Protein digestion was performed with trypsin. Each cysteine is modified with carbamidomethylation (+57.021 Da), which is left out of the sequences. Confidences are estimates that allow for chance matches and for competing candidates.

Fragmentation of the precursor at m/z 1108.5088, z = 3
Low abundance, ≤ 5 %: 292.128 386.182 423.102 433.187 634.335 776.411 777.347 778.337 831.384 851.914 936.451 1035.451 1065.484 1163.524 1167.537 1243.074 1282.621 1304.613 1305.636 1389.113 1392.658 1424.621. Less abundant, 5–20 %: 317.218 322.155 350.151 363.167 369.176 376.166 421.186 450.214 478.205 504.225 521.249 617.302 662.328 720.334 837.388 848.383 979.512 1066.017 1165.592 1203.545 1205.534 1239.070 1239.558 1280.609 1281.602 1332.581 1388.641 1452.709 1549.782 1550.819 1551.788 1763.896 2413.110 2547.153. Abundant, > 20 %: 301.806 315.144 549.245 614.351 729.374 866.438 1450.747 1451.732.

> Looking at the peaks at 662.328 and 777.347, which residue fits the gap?
The spacing comes out at 115.019. That corresponds to aspartate (D), residue mass 115.027.

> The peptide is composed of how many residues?
Its length is 30 residues.

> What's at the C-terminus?
It is lysine (K).

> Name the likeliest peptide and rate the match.
GAWYALDAACDM[+15.9949]GYNVVGLDWLHDPAEAVK (confidence 0.99)

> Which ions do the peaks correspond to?
m/z 317.22: y3
m/z 614.35: y6
m/z 729.37: y7
m/z 866.44: y8
m/z 979.51: y9
m/z 1165.59: y10
m/z 1280.61: y11
m/z 1450.75: y13
m/z 1549.78: y14
m/z 2547.15: y23
m/z 315.14: b3
m/z 478.21: b4
m/z 549.25: b5
m/z 662.33: b6
m/z 777.35: b7
m/z 848.38: b8
m/z 450.21: a4
m/z 521.25: a5
m/z 634.34: a6
m/z 322.16: internal WY-CO
m/z 350.15: internal WY
m/z 369.18: internal PAEA
m/z 421.19: internal AWY
m/z 1281.60: y11+i

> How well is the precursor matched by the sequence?
Using the theoretical m/z of 1108.5094, one obtains an error of -0.5 ppm.

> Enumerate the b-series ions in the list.
b3, b4, b5, b6, b7 and b8.

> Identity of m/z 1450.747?
You are looking at y13 at m/z 1450.747, which corresponds to the last 13 residues (GLDWLHDPAEAVK), charge 1+.